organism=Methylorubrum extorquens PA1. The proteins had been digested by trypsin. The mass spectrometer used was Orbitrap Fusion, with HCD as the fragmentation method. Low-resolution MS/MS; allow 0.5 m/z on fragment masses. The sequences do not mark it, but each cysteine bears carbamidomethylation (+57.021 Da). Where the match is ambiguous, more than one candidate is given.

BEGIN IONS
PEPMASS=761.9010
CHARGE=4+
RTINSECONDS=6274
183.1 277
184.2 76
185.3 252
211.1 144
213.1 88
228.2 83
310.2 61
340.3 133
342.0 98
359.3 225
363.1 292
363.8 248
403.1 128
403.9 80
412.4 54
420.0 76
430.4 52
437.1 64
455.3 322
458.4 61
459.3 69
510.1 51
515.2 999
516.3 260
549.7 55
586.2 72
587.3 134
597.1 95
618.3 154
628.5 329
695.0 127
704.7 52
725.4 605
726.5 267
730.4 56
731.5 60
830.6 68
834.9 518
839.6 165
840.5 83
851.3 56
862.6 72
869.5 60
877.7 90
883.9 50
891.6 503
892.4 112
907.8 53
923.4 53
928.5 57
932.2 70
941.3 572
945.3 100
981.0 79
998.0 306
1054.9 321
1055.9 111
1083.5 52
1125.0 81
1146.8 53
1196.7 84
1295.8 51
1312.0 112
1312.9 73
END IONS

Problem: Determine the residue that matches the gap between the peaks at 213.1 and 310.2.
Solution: The interval measures 97.1 and matches proline (P), residue mass 97.1.

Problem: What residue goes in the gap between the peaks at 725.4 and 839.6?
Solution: The separation is 114.2, consistent with asparagine (N) at residue mass 114.0.

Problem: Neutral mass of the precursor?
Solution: Computed: 3043.575 Da. Method: (m/z − 1.00728) × 4.

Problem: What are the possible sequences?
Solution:
1) IVPIEDMPFLEDGTHADIVLNPLGVPSR (prob. 99%)

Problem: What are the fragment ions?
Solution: 515.2 y5 | 725.4 y7 | 941.3 b17++ | 628.5 y6 | 726.5 y7 isotope | 516.3 y5 isotope | 185.3 a2 | 359.3 y3 | 839.6 y8 | 1312.0 y24++ | 945.3 y26+++ or y18++ | 213.1 b2 | 840.5 y8 isotope | 932.2 b17-H2O++ | 458.4 y4 | 310.2 b3 | 1146.8 y11-H2O

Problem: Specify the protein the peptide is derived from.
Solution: DNA-directed RNA polymerase subunit beta (rpoB, A9W8N8), residues 1099 to 1126.

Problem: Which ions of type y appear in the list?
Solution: y3, y4, y5, y6, y7, y8 and y24.

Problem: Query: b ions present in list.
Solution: b2, b3 and b17.

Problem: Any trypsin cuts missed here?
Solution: No site was missed.